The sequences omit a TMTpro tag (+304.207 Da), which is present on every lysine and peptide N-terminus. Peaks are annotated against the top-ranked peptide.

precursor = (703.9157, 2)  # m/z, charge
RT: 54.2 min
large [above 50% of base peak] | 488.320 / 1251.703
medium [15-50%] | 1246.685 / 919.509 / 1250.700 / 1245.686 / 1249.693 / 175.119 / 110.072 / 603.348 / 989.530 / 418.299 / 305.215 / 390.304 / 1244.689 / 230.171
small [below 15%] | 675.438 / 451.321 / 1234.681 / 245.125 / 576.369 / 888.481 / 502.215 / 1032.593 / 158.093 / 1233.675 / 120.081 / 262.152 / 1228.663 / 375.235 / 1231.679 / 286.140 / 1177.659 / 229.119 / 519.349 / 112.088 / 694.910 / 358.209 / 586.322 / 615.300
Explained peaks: y(1) +R 175.119, y(2) +S 262.152, y(3) +I 375.235, y(4) +I 488.320, y(5) +D 603.348, y(8) +GVE 888.481, y(9) +T 989.530, b(1) +I 418.299, b(2) +T 519.349, b(3) +G 576.369, b(4) +V 675.438, b(6) +ED 919.509, b(7) +I 1032.593, y(1)-NH3 158.093, y(2)-NH3 245.125, y(3)-NH3 358.209, y(5)-NH3 586.322, a(1) 390.304, prec-H2O^2+ 694.910, int(VE) 229.119, int(GVE) 286.140, immonium R-NH3 112.088, tag ion 305.215
Assignment: ITGVEDIISR (99%)
Modifications: only the fixed ones | Precursor error: +4.8 ppm | Explained intensity: 52% | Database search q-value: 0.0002 | Stretches of unproven order: none

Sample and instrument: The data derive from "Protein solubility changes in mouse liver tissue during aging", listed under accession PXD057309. Taxon: Mus musculus. Recorded for this sample: run type: fraction series; material: liver; fraction: 40. The enzyme used for digestion was trypsin. The instrument in this experiment was Orbitrap Exploris 480; ions were fragmented by HCD.